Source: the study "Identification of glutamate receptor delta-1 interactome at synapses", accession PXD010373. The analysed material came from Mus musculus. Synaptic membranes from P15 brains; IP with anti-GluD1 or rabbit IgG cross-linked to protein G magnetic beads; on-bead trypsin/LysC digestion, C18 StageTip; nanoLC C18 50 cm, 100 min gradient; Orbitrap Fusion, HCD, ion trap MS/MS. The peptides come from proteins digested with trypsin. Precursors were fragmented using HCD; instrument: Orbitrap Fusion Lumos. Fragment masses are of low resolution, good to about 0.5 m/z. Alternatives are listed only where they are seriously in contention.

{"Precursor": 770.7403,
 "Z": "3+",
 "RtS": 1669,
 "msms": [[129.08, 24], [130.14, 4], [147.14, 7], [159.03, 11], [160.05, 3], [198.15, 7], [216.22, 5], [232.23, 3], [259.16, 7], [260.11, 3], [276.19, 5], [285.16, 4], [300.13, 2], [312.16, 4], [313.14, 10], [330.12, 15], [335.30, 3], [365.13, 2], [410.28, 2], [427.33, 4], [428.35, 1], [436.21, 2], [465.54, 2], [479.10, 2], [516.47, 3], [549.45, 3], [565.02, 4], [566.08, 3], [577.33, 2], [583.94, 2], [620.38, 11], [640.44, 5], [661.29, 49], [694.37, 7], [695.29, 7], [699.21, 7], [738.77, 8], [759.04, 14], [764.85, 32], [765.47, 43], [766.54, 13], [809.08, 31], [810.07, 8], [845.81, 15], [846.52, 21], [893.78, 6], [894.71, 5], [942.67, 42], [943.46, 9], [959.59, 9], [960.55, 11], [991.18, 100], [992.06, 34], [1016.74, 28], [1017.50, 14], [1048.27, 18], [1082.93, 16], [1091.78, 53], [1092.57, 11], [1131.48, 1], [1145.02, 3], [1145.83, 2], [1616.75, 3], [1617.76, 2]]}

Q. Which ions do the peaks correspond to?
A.
- 147.14: y1
- 335.30: y3
- 436.21: y4
- 620.38: y6
- 1616.75: y16
- 809.08: y16^2+
- 942.67: y19^2+
- 991.18: y20^2+
- 661.29: y20^3+
- 1048.27: y21^2+
- 699.21: y21^3+
- 1091.78: y22^2+
- 330.12: b3
- 427.33: b4
- 694.37: b7
- 129.08: y1-H2O
- 198.15: b2-H2O
- 312.16: b3-H2O
- 313.14: b3-NH3
- 410.28: b4-NH3
- 845.81: b17^2+ or y8
- 1082.93: b22^2+ or y22-H2O^2+
- 764.85: parent-H2O^3+
- 428.35: b4 isotope
- 1617.76: y16 isotope

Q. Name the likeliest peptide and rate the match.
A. KSNPPGIPSSGSSRLPQPSTTSK, 98%